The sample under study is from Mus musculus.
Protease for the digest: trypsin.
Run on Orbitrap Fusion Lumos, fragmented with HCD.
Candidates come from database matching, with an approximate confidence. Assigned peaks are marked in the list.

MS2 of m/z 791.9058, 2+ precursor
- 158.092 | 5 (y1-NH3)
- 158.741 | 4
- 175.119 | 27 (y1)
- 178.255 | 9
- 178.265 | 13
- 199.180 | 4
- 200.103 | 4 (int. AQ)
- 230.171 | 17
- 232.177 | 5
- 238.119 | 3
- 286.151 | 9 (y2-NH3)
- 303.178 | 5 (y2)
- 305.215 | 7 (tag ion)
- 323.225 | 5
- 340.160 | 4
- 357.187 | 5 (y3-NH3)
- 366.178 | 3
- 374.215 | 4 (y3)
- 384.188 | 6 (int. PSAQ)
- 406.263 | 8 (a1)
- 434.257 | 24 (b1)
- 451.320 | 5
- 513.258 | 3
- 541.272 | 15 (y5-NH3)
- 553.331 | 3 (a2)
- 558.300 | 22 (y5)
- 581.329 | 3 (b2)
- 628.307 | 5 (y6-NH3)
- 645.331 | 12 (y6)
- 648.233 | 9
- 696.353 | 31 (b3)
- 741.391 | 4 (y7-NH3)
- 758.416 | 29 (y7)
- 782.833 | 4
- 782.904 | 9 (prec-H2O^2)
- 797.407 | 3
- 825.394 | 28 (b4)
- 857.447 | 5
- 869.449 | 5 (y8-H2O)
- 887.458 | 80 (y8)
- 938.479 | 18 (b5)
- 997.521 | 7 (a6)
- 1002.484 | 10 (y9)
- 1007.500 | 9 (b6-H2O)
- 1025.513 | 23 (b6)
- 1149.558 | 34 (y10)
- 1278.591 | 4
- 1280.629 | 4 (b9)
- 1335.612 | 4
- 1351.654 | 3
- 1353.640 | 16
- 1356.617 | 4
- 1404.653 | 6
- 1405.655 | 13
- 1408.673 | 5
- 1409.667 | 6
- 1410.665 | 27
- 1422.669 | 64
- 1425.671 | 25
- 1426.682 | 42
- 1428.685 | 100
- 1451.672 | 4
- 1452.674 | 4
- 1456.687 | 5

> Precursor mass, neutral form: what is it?
1581.797 Da, which is the difference m/z − 1.00728 multiplied by 2.

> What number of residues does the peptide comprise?
A total of 11 residues.

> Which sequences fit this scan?
(tmtpro)-EFDELSPSAQR, probability 99%